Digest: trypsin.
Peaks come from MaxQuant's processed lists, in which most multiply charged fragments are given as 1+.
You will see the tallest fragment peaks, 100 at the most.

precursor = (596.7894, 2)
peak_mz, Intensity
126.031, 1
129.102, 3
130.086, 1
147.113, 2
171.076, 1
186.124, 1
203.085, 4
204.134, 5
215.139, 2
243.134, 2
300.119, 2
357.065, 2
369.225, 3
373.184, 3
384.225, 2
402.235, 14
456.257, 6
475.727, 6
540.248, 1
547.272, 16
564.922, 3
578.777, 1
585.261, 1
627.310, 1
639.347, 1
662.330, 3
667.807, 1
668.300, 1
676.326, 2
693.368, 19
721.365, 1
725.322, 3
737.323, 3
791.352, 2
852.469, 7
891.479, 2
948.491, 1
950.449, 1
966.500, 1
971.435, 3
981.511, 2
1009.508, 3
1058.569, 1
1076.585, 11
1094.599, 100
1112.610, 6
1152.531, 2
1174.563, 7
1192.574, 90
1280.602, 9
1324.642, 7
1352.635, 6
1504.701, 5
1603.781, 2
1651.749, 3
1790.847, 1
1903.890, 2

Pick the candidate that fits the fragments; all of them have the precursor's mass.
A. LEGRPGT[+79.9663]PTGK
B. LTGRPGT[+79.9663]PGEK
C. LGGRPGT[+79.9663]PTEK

A, LEGRPGT[+79.9663]PTGK.

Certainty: 0.99
Peak assignments:
m/z 1192.574: prec
m/z 693.368: b7-H3PO4
m/z 402.235: y4
m/z 852.469: y9-H3PO4
m/z 475.727: y9^2+
m/z 456.257: b4
m/z 204.134: y2
m/z 129.102: y1-H2O
m/z 737.323: y7
m/z 971.435: b9-H2O
m/z 981.511: y10-H3PO4
m/z 215.139: a2
m/z 791.352: b7
m/z 384.225: y4-H2O
m/z 147.113: y1
m/z 243.134: b2
m/z 186.124: y2-H2O
m/z 948.491: b10-H3PO4
m/z 950.449: y9
m/z 639.347: y7-H3PO4
m/z 130.086: y1-NH3
m/z 540.248: y10^2+